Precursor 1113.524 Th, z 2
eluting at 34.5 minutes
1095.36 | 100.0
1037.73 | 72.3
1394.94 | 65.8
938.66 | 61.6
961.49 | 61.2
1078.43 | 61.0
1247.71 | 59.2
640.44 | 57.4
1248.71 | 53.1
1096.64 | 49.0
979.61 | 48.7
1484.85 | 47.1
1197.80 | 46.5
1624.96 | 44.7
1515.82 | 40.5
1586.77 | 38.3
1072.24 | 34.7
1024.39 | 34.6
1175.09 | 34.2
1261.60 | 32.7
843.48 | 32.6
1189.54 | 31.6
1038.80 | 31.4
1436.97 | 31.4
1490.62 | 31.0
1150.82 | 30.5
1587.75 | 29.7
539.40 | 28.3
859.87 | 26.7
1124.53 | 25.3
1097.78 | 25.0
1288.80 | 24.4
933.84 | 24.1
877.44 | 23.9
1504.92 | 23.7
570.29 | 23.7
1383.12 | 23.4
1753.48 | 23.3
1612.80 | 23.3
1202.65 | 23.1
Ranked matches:
  EITEEDDFPIVNLASGEYGK (0.90)
PTMs: none; Explained intensity: 49%; Cleavages seen: 9 of 19; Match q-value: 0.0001; Protein match: UPF0246 protein PTZ04_15575 (yaaA, A0ABT5URV1); Stretches of unproven order: E1-E4, N12-L13, S15-K20
Explained peaks: 640.44 -> y6 | 877.44 -> y16²⁺ | 938.66 -> y9 | 961.49 -> b8-H2O | 979.61 -> b8 | 1037.73 -> y10 | 1038.80 -> y10 iso1 | 1150.82 -> y11 | 1189.54 -> b10 | 1247.71 -> y12 | 1248.71 -> y12 iso1 | 1288.80 -> b11 | 1394.94 -> y13 | 1515.82 -> b13 | 1586.77 -> b14 | 1587.75 -> b14 iso1 | 1624.96 -> y15

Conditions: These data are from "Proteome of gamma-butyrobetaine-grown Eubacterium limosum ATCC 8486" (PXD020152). The origin of the sample is Eubacterium limosum. Experimental condition: strain: ATCC 8486; genome: CP019962.1; material: cells; treatment: gamma-butyrobetaine as growth substrate; dose: 50 mM; medium: defined anaerobic low salt medium. Digest: trypsin. Note that the instrument was Orbitrap Fusion. Expect fragment mass errors of up to 0.5 m/z.